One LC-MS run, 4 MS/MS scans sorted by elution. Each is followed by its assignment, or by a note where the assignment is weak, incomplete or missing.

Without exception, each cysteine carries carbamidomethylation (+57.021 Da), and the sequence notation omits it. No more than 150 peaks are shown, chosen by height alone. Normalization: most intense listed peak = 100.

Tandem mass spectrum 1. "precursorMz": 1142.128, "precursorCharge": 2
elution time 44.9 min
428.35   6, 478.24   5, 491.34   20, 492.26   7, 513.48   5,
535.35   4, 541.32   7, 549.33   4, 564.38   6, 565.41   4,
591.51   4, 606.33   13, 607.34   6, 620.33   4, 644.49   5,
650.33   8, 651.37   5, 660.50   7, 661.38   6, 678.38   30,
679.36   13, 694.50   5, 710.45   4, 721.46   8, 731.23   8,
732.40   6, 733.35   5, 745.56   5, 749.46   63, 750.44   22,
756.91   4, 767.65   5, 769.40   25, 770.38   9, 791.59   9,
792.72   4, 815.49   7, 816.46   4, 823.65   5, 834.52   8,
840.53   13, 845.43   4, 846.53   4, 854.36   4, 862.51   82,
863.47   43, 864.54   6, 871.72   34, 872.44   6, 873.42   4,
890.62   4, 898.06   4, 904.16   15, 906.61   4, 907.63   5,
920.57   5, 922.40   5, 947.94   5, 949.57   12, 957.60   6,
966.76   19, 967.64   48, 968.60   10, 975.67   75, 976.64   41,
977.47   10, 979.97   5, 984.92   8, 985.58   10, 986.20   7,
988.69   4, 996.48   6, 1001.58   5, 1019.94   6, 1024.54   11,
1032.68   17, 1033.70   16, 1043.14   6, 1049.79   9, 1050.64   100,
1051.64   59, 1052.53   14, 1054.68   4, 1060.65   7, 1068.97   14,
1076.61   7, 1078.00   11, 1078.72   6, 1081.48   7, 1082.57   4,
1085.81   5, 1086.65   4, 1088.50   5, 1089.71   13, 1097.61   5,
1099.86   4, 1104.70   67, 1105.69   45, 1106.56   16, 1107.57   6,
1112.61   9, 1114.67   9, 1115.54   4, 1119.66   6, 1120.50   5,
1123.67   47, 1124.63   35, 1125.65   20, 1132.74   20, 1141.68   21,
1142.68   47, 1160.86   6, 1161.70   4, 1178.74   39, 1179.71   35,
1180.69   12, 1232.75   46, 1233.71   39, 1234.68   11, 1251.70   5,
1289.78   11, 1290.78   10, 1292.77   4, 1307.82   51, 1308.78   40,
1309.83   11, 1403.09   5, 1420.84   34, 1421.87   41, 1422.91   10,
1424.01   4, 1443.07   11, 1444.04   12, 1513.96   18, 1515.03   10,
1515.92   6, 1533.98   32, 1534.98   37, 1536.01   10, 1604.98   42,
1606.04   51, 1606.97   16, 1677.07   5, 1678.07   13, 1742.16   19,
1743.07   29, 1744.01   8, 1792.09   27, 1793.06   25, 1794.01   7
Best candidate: LAEAGVHALIEKPLAYDTTAAK with an M+1 precursor
How sure: near certain
PTMs: none
Theoretical neutral mass: 2281.2318 Da
Share of listed intensity explained: 60%
Order not shown by the fragments: L1-A2, E3-A4, G5-V6, P13-L14, T18-K22
Explained peaks: 491.34 = y5 | 492.26 = y5 13C | 513.48 = a6 | 541.32 = b6 | 606.33 = y6 | 607.34 = y6 13C | 660.50 = b7-H2O | 678.38 = b7 | 679.36 = b7 13C | 721.46 = a8 | 749.46 = b8 | 750.44 = b8 13C | 769.40 = y7 | 770.38 = y7 13C | 834.52 = a9 | 840.53 = y8 | 862.51 = b9 | 863.47 = b9 13C | 871.72 = y16²⁺ | 949.57 = y18²⁺ | 957.60 = b10-H2O | 975.67 = b10 | 976.64 = b10 13C | 1032.68 = y10-H2O | 1049.79 = y20²⁺ | 1050.64 = y10 | 1051.64 = y10 13C | 1104.70 = b11 | 1105.69 = b11 13C | 1132.74 = p-H2O²⁺ | 1178.74 = y11 | 1179.71 = y11 13C | 1232.75 = b12 | 1233.71 = b12 13C | 1289.78 = y12-H2O | 1307.82 = y12 | 1308.78 = y12 13C | 1420.84 = y13 | 1513.96 = b15 | 1515.03 = b15 13C | 1533.98 = y14 | 1534.98 = y14 13C | 1604.98 = y15 | 1606.04 = y15 13C | 1677.07 = b16 | 1742.16 = y16 | 1792.09 = b17 | 1793.06 = b17 13C

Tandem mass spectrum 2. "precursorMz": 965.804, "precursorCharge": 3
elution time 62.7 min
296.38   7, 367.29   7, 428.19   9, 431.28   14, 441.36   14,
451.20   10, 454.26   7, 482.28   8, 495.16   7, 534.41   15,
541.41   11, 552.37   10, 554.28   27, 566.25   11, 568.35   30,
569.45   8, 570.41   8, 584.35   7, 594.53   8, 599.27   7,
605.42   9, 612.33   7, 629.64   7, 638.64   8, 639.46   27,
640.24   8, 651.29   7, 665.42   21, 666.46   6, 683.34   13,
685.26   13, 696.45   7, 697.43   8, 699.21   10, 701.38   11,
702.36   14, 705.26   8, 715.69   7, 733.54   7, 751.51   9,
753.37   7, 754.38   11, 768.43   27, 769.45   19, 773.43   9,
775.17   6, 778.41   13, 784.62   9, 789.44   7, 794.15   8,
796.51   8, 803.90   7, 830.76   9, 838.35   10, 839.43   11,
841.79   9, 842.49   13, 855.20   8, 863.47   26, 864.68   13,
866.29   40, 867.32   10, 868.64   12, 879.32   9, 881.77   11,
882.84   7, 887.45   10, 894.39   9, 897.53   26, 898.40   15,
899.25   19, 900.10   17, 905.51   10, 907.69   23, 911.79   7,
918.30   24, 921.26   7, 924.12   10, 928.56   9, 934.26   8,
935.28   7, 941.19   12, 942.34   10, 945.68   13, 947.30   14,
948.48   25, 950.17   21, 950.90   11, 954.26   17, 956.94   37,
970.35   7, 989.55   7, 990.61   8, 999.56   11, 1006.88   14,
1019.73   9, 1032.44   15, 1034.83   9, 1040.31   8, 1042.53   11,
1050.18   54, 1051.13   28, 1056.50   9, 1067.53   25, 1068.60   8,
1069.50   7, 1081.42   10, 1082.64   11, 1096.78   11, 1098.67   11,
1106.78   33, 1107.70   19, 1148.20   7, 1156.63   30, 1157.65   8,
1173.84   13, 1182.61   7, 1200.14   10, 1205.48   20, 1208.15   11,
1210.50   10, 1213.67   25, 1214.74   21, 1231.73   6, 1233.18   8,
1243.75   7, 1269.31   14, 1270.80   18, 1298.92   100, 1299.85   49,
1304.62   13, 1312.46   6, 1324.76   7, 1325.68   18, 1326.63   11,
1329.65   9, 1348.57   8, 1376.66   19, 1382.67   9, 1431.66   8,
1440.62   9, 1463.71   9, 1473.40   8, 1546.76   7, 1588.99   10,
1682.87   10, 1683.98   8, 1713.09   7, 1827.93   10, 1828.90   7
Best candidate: AAGVGLDVISLTDHDTFDGLEEAHAAGGR with an M+1 precursor
How sure: near certain
PTMs: none
Theoretical neutral mass: 2893.3842 Da
Share of listed intensity explained: 32%
Order not shown by the fragments: G3-V4, G5-L6, S10-L11, T12-D13, D15-T16, G19-L20, A25-R29
Explained peaks: 431.28 = y5 | 441.36 = a6 | 534.41 = y11²⁺ | 568.35 = y6 | 569.45 = y6 13C | 584.35 = b7 | 639.46 = y7 | 665.42 = b8-H2O or y13²⁺ | 683.34 = b8 | 768.43 = y8 | 773.43 = y15²⁺ | 796.51 = b9 | 866.29 = y25³⁺ | 897.53 = y9 | 898.40 = y9 13C | 905.51 = b18-H2O²⁺ | 950.17 = y18²⁺ | 999.56 = b20²⁺ | 1050.18 = y20²⁺ | 1067.53 = y11 | 1068.60 = y11 13C | 1106.78 = y21²⁺ | 1182.61 = y12 | 1213.67 = y23²⁺ | 1298.92 = y25²⁺ | 1329.65 = y13 | 1376.66 = y27²⁺ | 1682.87 = y16 | 1683.98 = y16 13C | 1827.93 = b18 | 1828.90 = b18 13C

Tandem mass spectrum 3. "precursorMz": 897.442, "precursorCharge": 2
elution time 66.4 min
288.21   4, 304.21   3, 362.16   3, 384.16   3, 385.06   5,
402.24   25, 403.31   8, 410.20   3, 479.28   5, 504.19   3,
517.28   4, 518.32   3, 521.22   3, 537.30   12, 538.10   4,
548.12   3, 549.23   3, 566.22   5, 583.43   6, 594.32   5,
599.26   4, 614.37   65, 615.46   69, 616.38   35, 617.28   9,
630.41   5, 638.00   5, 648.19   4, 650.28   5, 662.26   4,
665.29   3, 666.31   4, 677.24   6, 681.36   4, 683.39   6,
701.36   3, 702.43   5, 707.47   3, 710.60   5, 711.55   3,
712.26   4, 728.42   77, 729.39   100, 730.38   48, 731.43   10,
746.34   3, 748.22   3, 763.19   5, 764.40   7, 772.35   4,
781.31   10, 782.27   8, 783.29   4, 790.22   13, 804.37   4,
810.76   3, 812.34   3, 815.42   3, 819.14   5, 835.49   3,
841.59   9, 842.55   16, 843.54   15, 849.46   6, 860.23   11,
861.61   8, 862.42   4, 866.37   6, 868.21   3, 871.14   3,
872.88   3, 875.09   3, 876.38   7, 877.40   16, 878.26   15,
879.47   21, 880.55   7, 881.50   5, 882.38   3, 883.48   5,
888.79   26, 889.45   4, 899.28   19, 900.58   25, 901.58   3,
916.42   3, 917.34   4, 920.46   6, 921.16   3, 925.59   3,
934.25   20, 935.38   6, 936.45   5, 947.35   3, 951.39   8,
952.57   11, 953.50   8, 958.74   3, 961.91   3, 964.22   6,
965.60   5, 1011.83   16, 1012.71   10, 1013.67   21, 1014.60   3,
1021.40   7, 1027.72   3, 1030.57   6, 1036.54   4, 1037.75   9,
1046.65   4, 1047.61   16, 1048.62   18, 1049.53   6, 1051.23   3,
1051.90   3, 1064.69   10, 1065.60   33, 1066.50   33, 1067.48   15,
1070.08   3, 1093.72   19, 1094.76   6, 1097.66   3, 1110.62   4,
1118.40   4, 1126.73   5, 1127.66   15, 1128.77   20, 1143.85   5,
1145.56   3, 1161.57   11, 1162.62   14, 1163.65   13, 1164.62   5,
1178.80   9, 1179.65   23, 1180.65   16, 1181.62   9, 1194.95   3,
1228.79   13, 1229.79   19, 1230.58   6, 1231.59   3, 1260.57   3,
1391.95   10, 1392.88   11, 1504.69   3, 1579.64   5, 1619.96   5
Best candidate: TN[Deamidated]WYTDLGINPDNLR with an M+1 precursor
How sure: likely
Alternative assignments: TNWYTDLGIN[Deamidated]PDNLR with an M+1 precursor (long shot); TNWYTDLGINPDNLR with an M+2 precursor (long shot)
Protein's organism: Cutibacterium granulosum
Explained peaks, assuming the first: 288.21 = y2 | 402.24 = y3 | 517.28 = y4 | 566.22 = b4 | 614.37 = y5 | 650.28 = b5-NH3 | 728.42 = y6 | 764.40 = b6-H2O | 841.59 = y7 | 877.40 = b7-H2O | 952.57 = b8 | 953.50 = b8 13C | 1047.61 = b9-H2O | 1048.62 = b9-NH3 | 1049.53 = b9-NH3 13C | 1065.60 = b9 | 1126.73 = y10 | 1161.57 = b10-H2O | 1162.62 = b10-NH3 | 1163.65 = b10-NH3 13C | 1179.65 = b10 | 1180.65 = b10 13C

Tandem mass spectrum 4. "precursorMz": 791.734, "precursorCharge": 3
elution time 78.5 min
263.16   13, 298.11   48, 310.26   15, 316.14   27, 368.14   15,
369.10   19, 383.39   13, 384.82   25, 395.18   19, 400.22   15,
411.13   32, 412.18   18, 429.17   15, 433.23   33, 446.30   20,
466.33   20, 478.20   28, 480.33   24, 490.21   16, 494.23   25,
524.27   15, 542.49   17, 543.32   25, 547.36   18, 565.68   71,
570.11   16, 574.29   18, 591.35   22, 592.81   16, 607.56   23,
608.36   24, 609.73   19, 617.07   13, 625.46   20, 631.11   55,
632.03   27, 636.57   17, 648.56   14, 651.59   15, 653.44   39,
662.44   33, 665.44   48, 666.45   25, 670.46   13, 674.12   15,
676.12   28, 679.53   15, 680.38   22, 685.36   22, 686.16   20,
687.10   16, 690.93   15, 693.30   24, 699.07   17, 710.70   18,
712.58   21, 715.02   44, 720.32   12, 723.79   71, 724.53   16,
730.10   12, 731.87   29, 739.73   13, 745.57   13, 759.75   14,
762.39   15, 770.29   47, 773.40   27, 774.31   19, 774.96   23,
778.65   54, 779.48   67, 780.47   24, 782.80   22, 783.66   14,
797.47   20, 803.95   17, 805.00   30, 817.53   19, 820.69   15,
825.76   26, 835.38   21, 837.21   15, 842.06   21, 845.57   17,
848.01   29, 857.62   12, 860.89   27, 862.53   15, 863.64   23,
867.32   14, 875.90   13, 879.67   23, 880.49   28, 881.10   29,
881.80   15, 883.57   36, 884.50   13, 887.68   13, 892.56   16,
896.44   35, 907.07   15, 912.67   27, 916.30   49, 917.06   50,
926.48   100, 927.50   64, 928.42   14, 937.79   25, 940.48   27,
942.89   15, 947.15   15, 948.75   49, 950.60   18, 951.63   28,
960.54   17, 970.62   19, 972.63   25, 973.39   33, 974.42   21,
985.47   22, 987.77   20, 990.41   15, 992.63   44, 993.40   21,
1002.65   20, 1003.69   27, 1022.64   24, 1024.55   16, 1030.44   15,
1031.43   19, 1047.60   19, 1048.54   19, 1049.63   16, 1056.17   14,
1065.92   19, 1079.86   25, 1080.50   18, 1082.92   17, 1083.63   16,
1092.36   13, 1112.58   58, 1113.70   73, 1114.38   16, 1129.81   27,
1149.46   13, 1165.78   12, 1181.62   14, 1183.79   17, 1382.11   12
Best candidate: DVTILHELAHMWFGDLVTM[Oxidation]K with an M+1 precursor
How sure: near certain
PTMs: oxidation on M19
Theoretical neutral mass: 2371.1705 Da
Share of listed intensity explained: 28%
Order not shown by the fragments: D1-V2, E7-A9, H10-M11, G14-D15, T18-M19
Explained peaks: 298.11 = b3-H2O | 316.14 = b3 | 395.18 = y3 | 429.17 = b4 | 494.23 = y4 | 542.49 = b5 | 565.68 = b10²⁺ or y14³⁺ | 607.56 = y5 | 631.11 = b11²⁺ | 679.53 = b6 | 690.93 = y11²⁺ | 715.02 = b12-H2O²⁺ | 723.79 = b12²⁺ | 779.48 = y7 | 780.47 = y7 13C | 797.47 = b13²⁺ | 883.57 = b15²⁺ | 916.30 = y15²⁺ | 926.48 = y8 | 927.50 = y8 13C | 972.63 = y16²⁺ | 992.63 = b9 | 1079.86 = y18²⁺ | 1112.58 = y9 | 1113.70 = b19²⁺

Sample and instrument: The sample was obtained from Cutibacterium granulosum DSM 20700. The digest was prepared with trypsin. The measurements used Orbitrap Fusion Lumos as the mass spectrometer and CID for fragmentation. Low-resolution MS/MS; allow 0.5 m/z on fragment masses.